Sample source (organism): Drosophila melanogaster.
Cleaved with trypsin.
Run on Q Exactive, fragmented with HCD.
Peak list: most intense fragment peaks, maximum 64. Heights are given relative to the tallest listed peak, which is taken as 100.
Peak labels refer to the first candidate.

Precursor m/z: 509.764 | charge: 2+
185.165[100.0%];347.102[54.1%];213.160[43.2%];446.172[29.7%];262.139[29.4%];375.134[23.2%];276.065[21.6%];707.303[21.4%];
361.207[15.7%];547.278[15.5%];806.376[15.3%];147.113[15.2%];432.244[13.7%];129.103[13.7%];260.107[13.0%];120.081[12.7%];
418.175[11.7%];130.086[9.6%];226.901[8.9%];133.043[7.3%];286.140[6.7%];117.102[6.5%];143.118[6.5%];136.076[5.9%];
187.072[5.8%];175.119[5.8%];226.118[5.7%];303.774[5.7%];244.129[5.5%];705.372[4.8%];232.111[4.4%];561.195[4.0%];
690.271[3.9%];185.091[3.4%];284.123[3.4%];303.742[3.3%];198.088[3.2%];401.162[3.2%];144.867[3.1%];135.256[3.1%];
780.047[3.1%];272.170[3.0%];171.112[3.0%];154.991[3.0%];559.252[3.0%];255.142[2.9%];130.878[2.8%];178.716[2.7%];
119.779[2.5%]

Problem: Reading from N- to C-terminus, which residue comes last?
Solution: That is lysine (K).

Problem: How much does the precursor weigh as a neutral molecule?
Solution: 1017.513 Da, calculated as (m/z − 1.00728) × 2.

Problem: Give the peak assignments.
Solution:
m/z 147.113: y1
m/z 262.139: y2
m/z 361.207: y3
m/z 432.244: y4
m/z 707.303: y6
m/z 806.376: y7
m/z 213.160: b2
m/z 129.103: y1-H2O
m/z 130.086: y1-NH3
m/z 244.129: y2-H2O
m/z 690.271: y6-NH3
m/z 185.165: a2
m/z 143.118: int AV-CO
m/z 171.112: int AV
m/z 187.072: int DA
m/z 232.111: int VC[Carbamidomethyl]-CO
m/z 260.107: int VC[Carbamidomethyl]
m/z 276.065: int C[Carbamidomethyl]D
m/z 286.140: int DAV
m/z 347.102: int C[Carbamidomethyl]DA
m/z 375.134: int VC[Carbamidomethyl]D
m/z 446.172: int VC[Carbamidomethyl]DA
m/z 133.043: C(cam) immonium

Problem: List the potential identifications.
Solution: VLVC[Carbamidomethyl]DAVDK, 99%

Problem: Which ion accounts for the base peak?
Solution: mz=185.165; ion=a2; description=the first 2 residues (VL), charge 1+, minus CO

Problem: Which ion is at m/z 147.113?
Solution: The m/z 147.113 peak is y1, meaning the last residue (K), charge 1+.

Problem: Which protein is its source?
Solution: GH03305p (Phgdh, Q9VKI8), residues 8 to 16.

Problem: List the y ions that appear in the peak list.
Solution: y1, y2, y3, y4, y6 and y7.